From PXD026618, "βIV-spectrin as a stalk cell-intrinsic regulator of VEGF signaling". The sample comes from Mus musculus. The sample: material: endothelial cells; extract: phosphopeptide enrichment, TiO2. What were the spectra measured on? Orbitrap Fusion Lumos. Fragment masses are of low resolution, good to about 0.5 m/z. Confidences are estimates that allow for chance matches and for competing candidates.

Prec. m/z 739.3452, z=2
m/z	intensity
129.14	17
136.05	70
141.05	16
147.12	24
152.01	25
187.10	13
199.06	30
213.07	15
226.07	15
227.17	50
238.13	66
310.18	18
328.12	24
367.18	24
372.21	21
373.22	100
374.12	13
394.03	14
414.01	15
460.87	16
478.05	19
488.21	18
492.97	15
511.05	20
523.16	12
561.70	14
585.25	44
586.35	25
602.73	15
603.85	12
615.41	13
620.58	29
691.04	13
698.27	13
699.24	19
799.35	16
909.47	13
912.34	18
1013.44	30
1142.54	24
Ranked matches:
1) S[+79.9663]APETLTLPDPEK - near certain, 99%
Theoretical neutral mass: 1476.6749 Da
Share of listed intensity explained: 47%
Cleavages seen: 10 of 12
Organism: Mus musculus
Observed mass: 1476.676 Da
Stretches of unproven order: S1-A2, P11-E12
Assignments: y1-H2O (129.14), b2-H3PO4 (141.05), y1 (147.12), b3-H3PO4 (238.13), b4-H3PO4 (367.18), y3 (373.22), y3 13C (374.12), y4 (488.21), y5 (585.25), y11²⁺ (620.58), y6 (698.27), y7 (799.35), y8 (912.34), y9 (1013.44), y10 (1142.54)